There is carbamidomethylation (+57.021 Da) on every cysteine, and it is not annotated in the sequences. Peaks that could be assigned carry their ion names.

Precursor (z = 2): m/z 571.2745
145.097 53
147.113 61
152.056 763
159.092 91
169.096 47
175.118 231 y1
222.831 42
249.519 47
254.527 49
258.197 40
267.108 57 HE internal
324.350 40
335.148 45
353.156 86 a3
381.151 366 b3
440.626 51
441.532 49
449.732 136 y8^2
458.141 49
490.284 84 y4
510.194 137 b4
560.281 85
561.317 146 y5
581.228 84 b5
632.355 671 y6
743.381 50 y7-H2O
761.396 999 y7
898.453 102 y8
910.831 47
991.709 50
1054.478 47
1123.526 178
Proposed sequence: (fo)-NTHEAAMALR
Conf.: 65%
Alternatives: NT(fo)HEAAMALR 20%
These differ only in where the modification sits.

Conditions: The sample originates from Caenorhabditis elegans. The peptides result from digestion with trypsin. Measurements were performed with Q Exactive as the instrument. Peaks come from MaxQuant's processed lists, in which most multiply charged fragments are given as 1+.